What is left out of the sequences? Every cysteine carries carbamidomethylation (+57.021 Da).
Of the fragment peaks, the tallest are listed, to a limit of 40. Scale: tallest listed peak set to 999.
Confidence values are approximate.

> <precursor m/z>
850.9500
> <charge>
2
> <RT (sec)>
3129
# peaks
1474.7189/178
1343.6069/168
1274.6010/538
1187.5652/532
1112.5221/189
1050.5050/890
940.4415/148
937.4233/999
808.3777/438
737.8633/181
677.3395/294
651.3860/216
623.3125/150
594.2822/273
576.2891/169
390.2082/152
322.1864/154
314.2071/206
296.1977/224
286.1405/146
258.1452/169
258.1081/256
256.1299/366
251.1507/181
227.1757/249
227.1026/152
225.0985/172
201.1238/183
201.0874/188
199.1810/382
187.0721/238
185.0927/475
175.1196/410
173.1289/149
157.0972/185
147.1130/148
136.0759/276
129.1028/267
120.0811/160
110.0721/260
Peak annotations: 937.4233 [y(7)+], 1050.5050 [y(8)+], 1274.6010 [y(10)+], 1187.5652 [y(9)+], 808.3777 [y(6)+], 175.1196 [y(1)+], 199.1810 [a(2)+], 677.3395 [y(5)+], 594.2822 [y(9)++], 110.0721 [imm(H)], 227.1757 [b(2)+], 296.1977 [b(3)-H2O+], 651.3860 [b(6)+], 314.2071 [b(3)+], 201.1238 [internal-IS], 251.1507 [internal-HL], 737.8633 [y(12)++], 1474.7189 [y(12)+], 225.0985 [internal-SH], 576.2891 [y(4)+], 390.2082 [y(3)+], 173.1289 [internal-IS-CO]
Sequences that fit:
- IISLSHLEMTWTNR: fairly confident, 90%
Mods: none
Calculated monoisotopic mass: 1699.8716 Da
Bonds covered: 11 of 13
Species: Homo sapiens
Neutral mass: 1699.885 Da

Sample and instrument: Taxon: Homo sapiens. Protein digestion was performed with trypsin. Ion dissociation was performed by HCD.